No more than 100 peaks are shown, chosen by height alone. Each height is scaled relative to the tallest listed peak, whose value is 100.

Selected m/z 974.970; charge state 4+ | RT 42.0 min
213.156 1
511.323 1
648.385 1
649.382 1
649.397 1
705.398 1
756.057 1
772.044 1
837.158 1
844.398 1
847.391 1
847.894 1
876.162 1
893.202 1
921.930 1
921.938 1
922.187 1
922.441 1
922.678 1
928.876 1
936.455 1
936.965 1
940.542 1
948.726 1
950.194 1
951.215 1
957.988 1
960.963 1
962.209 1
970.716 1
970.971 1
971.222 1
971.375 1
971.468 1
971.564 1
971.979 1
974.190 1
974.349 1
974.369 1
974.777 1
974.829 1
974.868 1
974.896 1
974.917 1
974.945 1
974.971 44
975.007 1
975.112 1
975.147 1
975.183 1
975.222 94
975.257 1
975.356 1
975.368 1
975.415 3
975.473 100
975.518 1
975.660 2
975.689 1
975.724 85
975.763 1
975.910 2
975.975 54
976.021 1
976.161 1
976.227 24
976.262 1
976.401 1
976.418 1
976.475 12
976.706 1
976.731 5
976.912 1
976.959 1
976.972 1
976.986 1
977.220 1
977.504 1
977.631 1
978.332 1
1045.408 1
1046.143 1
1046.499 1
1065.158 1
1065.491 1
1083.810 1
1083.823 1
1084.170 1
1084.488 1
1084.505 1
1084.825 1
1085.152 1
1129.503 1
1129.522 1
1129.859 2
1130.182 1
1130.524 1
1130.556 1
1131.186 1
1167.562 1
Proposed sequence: VLGQLHGGPSSCSATGTNRSDQYGRVFTSWTGGGAAASR
Reliability: 0.60
Lower-ranked matches: something else - 0.40
Peak identities:
- b(2), 213.156
- b(5), 511.323
- b(6), 648.385
- b(7), 705.398
- y(37)^4, 921.930
- y(37)^4 iso1, 922.187
- y(37)^4 iso2, 922.441
- y(18)^2, 936.455
- y(18)^2 iso1, 936.965
- y(38)^4, 950.194
- parent-NH3^4, 970.716
- parent-NH3^4 iso1, 970.971
- parent-NH3^4 iso2, 971.222
- parent-NH3^4 iso3, 971.468
- y(33)^3, 1083.823
- b(31)^3, 1084.488
- b(31)^3 iso1, 1084.825
- b(31)^3 iso2, 1085.152
- y(34)^3, 1129.522

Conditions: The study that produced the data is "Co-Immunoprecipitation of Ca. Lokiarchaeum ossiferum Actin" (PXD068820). Source species: Candidatus Lokiarchaeum ossiferum. Enzymatic digestion was performed using trypsin. Spectra from timsTOF HT.